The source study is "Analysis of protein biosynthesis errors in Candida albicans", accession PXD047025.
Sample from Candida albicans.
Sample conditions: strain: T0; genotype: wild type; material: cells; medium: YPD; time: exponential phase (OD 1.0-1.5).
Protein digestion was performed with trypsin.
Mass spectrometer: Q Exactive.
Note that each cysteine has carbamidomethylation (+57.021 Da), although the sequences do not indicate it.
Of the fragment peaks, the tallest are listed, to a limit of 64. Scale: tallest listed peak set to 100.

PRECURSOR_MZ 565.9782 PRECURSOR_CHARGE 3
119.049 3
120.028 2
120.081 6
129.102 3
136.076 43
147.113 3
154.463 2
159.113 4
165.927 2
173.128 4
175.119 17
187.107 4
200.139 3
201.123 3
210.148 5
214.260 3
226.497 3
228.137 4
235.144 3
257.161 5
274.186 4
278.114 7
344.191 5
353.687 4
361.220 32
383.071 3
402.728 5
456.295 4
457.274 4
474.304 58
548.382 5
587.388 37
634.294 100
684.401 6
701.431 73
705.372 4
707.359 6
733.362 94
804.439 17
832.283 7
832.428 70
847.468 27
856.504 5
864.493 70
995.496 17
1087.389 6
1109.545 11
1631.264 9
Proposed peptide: TNRFDVVYNLLSVR
Estimated probability: 99%
Close rivals: none close
Modified residues: none
Elemental formula: C76H122N22O22
Monoisotopic mass: 1694.9104 Da
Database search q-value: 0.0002
Protein match: NADH dehydrogenase [ubiquinone] iron-sulfur protein 3, mitochondrial (ALI1, A0A1D8PJ73)
Position in protein: 131-144
Species: Candida albicans
Observed mass: 1694.913 Da
Order not fixed by the main ion series: T1-D5
Ion assignments:
immonium F	120.081
immonium Y	136.076
int SV-CO	159.113
int LS-CO	173.128
y1	175.119
int SV	187.107
int NL-CO	200.139
int LS	201.123
int NL	228.137
y2-NH3	257.161
y2	274.186
int YN	278.114
y3-NH3	344.191
y3	361.220
y4-H2O	456.295
y4-NH3	457.274
y4	474.304
y5	587.388
b5	634.294
y6-NH3	684.401
y6	701.431
a6	705.372
b6	733.362
a7	804.439
b7	832.428
y7-NH3	847.468
y7	864.493
b8	995.496
b9	1109.545